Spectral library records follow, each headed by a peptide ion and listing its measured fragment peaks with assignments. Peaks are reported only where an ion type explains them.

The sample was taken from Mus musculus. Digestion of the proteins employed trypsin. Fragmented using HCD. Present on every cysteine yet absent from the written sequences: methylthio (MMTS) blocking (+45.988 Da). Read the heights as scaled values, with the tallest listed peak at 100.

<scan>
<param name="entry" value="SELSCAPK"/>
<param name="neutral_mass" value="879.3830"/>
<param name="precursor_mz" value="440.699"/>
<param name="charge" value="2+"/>
<MZ>147.113 173.129 183.113 189.087 201.123 217.082 226.155 244.166 312.155 315.203 332.110 350.121 464.200 551.232 664.316</MZ>
<y>9 9 14 98 6 73 15 100 5 16 7 5 13 50 77</y>
<annotation>"y1" "internal LS-CO" "internal LS-H2O" "a2" "internal LS" "b2" "y2-H2O" "y2" "b3-H2O" "y3" "internal LSC-H2O" "internal LSC" "y4" "y5" "y6"</annotation>
</scan>
Certainty: 0.99

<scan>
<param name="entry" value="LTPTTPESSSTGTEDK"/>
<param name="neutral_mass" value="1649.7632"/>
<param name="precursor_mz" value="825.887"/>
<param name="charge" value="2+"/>
<MZ>147.113 171.113 181.097 187.144 199.108 215.139 262.139 282.144 300.155 496.277 514.286 549.251 569.248 610.767 619.772 709.816 718.822 737.328 769.346 816.882 911.394 1040.437 1119.479 1137.490 1238.537 1339.585 1436.640</MZ>
<y>2 6 13 11 13 7 4 33 12 4 2 3 15 19 14 7 66 3 5 2 9 5 5 100 20 10 16</y>
<annotation>"y1" "internal TP-CO" "internal TP-H2O" "a2" "internal TP" "b2" "y2" "internal TPT-H2O" "internal TPT" "b5-H2O" "b5" "y5" "y11++" "y12-H2O++" "y12++" "y14-H2O++" "y14++" "y7" "y15++" "precursor-H2O++" "y9" "y10" "y11-H2O" "y11" "y12" "y13" "y14"</annotation>
</scan>
Certainty: 0.99